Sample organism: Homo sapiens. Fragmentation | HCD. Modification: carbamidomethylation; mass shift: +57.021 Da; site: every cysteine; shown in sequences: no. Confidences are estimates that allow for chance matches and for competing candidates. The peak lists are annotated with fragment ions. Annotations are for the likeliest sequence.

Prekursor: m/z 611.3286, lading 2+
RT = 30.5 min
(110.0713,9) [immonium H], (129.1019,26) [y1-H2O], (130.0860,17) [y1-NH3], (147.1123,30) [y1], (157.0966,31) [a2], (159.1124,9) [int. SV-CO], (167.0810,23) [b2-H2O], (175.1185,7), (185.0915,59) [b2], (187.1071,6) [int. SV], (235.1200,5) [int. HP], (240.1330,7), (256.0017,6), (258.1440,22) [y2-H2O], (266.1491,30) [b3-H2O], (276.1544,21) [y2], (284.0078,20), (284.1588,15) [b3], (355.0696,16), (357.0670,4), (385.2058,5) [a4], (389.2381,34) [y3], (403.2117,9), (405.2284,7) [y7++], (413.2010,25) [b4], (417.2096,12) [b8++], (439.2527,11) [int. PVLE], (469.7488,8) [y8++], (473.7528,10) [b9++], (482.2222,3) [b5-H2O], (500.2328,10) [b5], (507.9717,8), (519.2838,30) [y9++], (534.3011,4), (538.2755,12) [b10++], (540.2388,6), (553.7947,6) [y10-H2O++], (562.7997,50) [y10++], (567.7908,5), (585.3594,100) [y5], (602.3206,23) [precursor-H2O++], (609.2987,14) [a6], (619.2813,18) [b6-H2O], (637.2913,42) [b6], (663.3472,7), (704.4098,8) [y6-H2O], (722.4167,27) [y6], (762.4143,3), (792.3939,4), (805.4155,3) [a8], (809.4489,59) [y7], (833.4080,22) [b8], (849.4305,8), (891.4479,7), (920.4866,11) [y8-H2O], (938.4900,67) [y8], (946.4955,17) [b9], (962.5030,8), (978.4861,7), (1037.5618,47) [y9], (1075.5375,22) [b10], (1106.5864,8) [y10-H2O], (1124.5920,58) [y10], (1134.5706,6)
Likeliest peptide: PSVESHPVLEK, near certain
Mods: none
Theoretical neutral mass: 1220.6401 Da
Error: +2.1 ppm
Bond coverage: 9 of 10
Protein: YTH domain-containing family protein 1 (YTHDF1, Q9BYJ9)
Precursor neutral mass: 1220.643 Da
Order not fixed by the main ion series: P7-V8